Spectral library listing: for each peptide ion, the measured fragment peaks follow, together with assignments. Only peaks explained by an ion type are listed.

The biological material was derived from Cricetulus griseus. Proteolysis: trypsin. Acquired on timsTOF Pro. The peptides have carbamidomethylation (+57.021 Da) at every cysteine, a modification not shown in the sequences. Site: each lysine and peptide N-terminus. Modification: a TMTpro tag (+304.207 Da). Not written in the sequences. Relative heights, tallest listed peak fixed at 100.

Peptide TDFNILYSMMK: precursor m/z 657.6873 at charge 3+
mz:782.40 ab:100 = b4+, mz:120.08 ab:75 = Imm-F, mz:136.08 ab:60 = Imm-Y, mz:451.32 ab:34 = y1+, mz:668.35 ab:28 = b3+, mz:895.49 ab:20 = b5+
mz:800.43 ab:20 = y4+, mz:521.29 ab:17 = b2+, mz:713.39 ab:12 = y3+, mz:963.48 ab:7 = y5+, mz:1008.57 ab:6 = b6+, mz:377.15 ab:4 = int(DFN)
mz:305.22 ab:4 = whole tag, mz:640.36 ab:3 = a3+
Assignment confidence: firm, 99%

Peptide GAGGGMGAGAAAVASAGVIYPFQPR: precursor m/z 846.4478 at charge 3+
mz:920.50 ab:100 = y7+, mz:991.49 ab:78 = b10+, mz:792.40 ab:69 = b7+, mz:863.44 ab:53 = b8+, mz:604.34 ab:46 = b5+, mz:807.41 ab:37 = y6+
mz:1062.52 ab:30 = b11+, mz:1076.59 ab:25 = y9+, mz:735.38 ab:24 = b6+, mz:1133.56 ab:24 = b12+, mz:644.35 ab:23 = y5+, mz:136.08 ab:17 = Imm-Y
mz:101.07 ab:11 = Imm-Q, mz:1147.63 ab:10 = y10+, mz:175.12 ab:9 = y1+, mz:120.08 ab:8 = Imm-F, mz:1234.66 ab:7 = y11+, mz:189.07 ab:5 = int(GM)
mz:1305.67 ab:4 = y12+, mz:547.32 ab:3 = b4+
Assignment confidence: firm, 99%